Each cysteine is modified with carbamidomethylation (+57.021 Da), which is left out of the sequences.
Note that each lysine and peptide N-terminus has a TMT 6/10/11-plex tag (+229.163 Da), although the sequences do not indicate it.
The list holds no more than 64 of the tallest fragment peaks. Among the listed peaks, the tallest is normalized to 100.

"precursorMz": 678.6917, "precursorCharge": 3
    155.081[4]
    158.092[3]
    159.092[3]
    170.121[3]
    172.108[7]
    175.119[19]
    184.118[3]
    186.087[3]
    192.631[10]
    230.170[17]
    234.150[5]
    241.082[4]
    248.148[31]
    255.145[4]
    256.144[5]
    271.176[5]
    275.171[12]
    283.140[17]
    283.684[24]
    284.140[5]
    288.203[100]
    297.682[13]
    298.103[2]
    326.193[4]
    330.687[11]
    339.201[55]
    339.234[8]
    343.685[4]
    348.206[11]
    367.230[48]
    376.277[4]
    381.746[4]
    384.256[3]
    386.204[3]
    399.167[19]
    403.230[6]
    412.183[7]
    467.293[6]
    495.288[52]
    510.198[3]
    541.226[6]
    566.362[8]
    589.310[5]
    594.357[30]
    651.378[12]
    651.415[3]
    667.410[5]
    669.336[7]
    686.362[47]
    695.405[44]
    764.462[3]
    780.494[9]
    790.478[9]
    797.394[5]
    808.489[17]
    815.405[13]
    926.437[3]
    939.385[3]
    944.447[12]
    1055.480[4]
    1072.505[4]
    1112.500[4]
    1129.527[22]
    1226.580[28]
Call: HQVTLPGQEEPWDIR, 99%
Theoretical neutral mass: 2033.0533 Da; Intensity explained: 86%; Backbone bonds with an ion: 14 of 14; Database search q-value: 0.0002; Precursor neutral mass: 2033.053 Da; Stretches of unproven order: none
Fragment assignments: 155.081 -> internal PG, 158.092 -> y1-NH3, 159.092 -> imm(W), 175.119 -> y1, 184.118 -> b1 2+, 186.087 -> internal GQ, 230.170 -> tag ion, 248.148 -> b2 2+, 256.144 -> internal PW-CO, 271.176 -> y2-NH3, 283.140 -> internal PGQ, 284.140 -> internal PW, 288.203 -> y2, 297.682 -> b3 2+, 339.201 -> b4-H2O 2+, 339.234 -> a1, 343.685 -> y5 2+, 348.206 -> b4 2+, 367.230 -> b1, 386.204 -> y3-NH3, 399.167 -> internal PWD, 403.230 -> y3, 412.183 -> internal PGQE, 467.293 -> a2, 495.288 -> b2, 541.226 -> internal PGQEE, 566.362 -> a3, 589.310 -> y4, 594.357 -> b3, 667.410 -> a4, 669.336 -> y5-NH3, 686.362 -> y5, 695.405 -> b4, 780.494 -> a5, 790.478 -> b5-H2O, 797.394 -> y6-H2O, 808.489 -> b5, 815.405 -> y6, 926.437 -> y7-H2O, 944.447 -> y7, 1055.480 -> y8-NH3, 1072.505 -> y8, 1112.500 -> y9-NH3, 1129.527 -> y9, 1226.580 -> y10

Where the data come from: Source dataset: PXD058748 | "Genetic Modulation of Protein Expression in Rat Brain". Taxon: Rattus norvegicus. The sample: material: whole brain. The protease here was trypsin. Instrument used: Orbitrap Fusion. Fragmentation used: HCD.